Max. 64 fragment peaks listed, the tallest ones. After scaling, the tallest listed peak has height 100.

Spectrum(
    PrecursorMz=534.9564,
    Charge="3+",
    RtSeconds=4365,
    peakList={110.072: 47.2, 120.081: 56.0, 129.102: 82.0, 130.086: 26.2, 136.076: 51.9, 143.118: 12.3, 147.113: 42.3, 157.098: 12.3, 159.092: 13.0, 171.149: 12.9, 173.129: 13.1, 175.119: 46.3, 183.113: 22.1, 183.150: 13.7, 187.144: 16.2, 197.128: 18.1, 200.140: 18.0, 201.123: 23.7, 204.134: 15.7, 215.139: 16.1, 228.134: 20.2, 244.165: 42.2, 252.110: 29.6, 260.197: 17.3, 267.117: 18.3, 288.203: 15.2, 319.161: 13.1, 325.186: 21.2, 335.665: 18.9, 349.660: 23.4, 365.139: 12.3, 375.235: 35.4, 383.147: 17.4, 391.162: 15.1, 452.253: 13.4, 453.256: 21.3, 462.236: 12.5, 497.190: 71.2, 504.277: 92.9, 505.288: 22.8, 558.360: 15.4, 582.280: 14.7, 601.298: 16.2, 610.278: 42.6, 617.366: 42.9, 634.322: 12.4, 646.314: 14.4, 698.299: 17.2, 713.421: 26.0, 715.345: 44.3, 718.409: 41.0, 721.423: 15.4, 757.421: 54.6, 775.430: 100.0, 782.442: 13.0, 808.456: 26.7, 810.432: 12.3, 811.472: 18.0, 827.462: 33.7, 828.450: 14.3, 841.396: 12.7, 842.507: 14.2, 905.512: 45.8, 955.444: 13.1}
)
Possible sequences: {"M(+15.99)DKPLNIGTIETVR": "99%"}
Modified residues: oxidation on M1
Chemical formula: C68H119N19O23S
Calculated mass: 1601.8447 Da
Precursor mass error: +1.7 ppm
Observed mass: 1601.847 Da
Peak annotations:
ion	m/z
y1	175.119
y3	375.235
y4	504.277
y5	617.366
y6	718.409
y7	775.430
b3	391.162
b5	601.298
b6	715.345
y7-H2O	757.421
b6-NH3^2	349.660
internal PLN	325.186

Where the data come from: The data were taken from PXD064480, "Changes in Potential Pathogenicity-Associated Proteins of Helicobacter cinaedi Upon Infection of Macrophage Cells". The sample was taken from Helicobacter cinaedi CCUG 18818 = ATCC BAA-847. Conditions of this sample: strain: ATCC BAA-847. Peptides were produced with trypsin as the protease. These spectra were measured on Q Exactive HF.